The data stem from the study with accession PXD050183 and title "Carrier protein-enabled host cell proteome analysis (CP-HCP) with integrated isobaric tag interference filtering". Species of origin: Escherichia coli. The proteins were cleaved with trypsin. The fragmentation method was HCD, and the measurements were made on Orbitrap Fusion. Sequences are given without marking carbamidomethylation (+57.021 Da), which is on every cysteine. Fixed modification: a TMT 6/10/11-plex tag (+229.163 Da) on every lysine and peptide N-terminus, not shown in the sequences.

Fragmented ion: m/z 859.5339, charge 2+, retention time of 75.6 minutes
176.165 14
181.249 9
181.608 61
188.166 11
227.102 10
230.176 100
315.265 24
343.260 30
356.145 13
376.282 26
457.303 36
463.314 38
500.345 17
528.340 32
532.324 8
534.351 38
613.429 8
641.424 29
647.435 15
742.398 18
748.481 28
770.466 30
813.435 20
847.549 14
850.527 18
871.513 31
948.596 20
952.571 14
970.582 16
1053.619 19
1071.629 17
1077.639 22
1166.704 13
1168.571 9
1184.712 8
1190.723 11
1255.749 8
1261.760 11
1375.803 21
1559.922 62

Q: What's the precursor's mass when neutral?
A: The m/z less the proton mass (1.00728), all multiplied by 2, is 1717.053 Da.

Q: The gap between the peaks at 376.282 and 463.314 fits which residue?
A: The distance between the peaks is 87.032, which fits the residue mass of serine (S), 87.032.

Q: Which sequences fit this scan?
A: INALETVTIASK (very strong, 99%)

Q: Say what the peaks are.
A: 315.265 a1; 343.260 b1; 376.282 y1; 457.303 b2; 463.314 y2; 500.345 a3; 528.340 b3; 534.351 y3; 613.429 a4; 641.424 b4; 647.435 y4; 748.481 y5; 770.466 b5; 847.549 y6; 850.527 prec-18^2; 871.513 b6; 948.596 y7; 952.571 b7-18; 970.582 b7; 1053.619 b8-18; 1071.629 b8; 1077.639 y8; 1166.704 b9-18; 1184.712 b9; 1190.723 y9; 1255.749 b10; 1261.760 y10; 1375.803 y11

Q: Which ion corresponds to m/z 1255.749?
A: The peak at m/z 1255.749 is b10: the first 10 residues (INALETVTIA), charge 1+.

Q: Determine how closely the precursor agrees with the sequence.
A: Calc. m/z 859.5268, error +8.2 ppm.

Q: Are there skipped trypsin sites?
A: Zero missed sites.